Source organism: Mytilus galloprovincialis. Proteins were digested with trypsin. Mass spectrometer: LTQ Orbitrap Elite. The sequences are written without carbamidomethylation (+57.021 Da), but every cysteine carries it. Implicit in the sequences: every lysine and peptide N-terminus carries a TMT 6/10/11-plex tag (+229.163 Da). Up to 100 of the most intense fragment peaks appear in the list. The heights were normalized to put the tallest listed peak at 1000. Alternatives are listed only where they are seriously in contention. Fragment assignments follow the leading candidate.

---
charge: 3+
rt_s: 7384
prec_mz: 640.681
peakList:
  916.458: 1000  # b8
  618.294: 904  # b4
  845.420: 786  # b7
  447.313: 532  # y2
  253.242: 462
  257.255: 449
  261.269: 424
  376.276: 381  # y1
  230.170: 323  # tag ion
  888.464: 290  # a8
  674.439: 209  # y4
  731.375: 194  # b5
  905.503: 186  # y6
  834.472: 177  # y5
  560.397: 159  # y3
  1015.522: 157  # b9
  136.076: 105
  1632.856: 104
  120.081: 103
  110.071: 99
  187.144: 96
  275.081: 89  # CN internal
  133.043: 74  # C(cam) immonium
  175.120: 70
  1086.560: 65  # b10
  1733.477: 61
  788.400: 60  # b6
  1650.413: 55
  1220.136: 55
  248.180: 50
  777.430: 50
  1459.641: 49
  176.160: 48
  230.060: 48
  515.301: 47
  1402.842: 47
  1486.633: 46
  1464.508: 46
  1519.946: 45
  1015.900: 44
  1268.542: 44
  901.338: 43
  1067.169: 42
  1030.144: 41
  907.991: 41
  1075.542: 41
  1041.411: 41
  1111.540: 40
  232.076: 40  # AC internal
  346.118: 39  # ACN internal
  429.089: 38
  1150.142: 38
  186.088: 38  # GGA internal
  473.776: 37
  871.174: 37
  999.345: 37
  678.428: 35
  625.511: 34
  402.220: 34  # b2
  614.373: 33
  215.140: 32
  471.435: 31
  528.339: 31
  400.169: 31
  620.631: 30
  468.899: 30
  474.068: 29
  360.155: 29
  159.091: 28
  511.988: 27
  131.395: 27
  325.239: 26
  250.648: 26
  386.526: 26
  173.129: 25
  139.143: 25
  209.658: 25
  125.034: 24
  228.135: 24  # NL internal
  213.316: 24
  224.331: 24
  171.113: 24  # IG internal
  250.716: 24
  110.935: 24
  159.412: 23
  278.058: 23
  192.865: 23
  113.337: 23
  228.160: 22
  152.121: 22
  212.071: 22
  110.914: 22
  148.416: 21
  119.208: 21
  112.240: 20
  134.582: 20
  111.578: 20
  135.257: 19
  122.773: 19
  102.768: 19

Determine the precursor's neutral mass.
1919.021 Da, found by subtracting 1.00728 from the m/z and multiplying the difference by 3.

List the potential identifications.
GDTDIGGAVACNLAK (99%)

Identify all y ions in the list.
y1, y2, y3, y4, y5 and y6.